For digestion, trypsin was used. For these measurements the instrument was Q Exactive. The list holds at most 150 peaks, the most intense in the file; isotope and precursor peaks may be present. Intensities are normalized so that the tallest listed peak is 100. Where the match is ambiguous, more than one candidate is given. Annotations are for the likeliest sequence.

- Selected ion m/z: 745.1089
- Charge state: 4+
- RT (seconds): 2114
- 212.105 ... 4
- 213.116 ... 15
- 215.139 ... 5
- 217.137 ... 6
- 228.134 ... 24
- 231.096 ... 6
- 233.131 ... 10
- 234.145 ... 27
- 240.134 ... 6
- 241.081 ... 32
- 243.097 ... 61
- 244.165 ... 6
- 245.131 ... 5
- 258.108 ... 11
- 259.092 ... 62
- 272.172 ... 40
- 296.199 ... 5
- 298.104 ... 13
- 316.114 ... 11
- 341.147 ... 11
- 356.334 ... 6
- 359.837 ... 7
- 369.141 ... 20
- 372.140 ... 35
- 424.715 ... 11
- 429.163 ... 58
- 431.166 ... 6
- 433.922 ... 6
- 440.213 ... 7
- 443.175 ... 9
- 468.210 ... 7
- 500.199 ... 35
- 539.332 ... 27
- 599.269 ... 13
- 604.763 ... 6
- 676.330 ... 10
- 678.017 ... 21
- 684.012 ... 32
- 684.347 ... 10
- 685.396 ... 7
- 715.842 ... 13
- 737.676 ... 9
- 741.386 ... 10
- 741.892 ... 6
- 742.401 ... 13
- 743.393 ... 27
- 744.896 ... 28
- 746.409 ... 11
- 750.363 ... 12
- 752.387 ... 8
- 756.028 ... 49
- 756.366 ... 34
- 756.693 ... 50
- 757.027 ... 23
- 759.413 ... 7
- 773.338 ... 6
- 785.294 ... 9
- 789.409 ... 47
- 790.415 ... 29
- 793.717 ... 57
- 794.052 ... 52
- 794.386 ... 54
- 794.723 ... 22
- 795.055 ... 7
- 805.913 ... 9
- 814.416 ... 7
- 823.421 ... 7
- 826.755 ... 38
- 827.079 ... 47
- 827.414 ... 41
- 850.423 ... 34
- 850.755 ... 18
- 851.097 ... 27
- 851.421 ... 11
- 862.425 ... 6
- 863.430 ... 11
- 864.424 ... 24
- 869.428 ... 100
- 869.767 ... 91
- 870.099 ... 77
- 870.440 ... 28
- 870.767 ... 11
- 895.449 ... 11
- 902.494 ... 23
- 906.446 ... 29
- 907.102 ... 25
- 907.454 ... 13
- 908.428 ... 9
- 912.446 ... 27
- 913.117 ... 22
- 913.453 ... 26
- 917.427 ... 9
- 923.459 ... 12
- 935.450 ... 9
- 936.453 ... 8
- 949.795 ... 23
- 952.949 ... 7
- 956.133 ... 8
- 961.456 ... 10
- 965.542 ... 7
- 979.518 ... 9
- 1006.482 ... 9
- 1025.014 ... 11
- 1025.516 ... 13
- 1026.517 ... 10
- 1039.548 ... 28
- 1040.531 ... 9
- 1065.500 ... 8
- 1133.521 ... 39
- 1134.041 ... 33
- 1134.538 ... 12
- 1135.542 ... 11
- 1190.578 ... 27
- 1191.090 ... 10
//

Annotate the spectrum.
869.428 (y23^3) | 869.767 (y23^3 13C) | 870.099 (y23^3 13C2) | 259.092 (int EE) | 243.097 (b2) | 429.163 (b4) | 793.717 (y20^3) | 794.386 (y20^3 13C2) | 794.052 (y20^3 13C) | 756.028 (y19^3) | 789.409 (y7) | 1133.521 (y19^2) | 826.755 (y21^3) | 500.199 (b5) | 372.140 (b3) | 756.366 (y19^3 13C) | 850.423 (y22^3) | 241.081 (int EE-H2O) | 790.415 (y7 13C) | 870.440 (y23^3 13C3) | 1039.548 (y9) | 912.446 (y24^3) | 851.097 (y22^3 13C2) | 234.145 (y2) | 228.134 (int GAV) | 902.494 (y8) | 794.723 (y20^3 13C3) | 850.755 (y22^3 13C) | 1025.516 (y17^2 13C) | 298.104 (int EEG-H2O) | 599.269 (b6) | 1025.014 (y17^2) | 258.108 (int EGA) | 316.114 (int EEG) | 863.430 (y14^2) | 741.386 (y12^2) | 676.330 (y6) | 805.913 (y13^2) | 231.096 (int EE-CO) | 741.892 (y12^2 13C)

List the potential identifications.
[Acetyl]-AEEGAVIGC[Carbamidomethyl]HSVDEWKQHLLQANESK
Match confidence: high
Other possibilities: -

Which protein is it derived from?
Phloem sap 13 kDa protein 1 (GSMUA_134980.1, A0A804IV47, Musa acuminata), residues 2 to 27.

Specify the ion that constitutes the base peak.
Assignment for m/z 869.428: y23^3, i.e. the last 23 residues (GAVIGCHSVDEWKQHLLQANESK), charge 3+.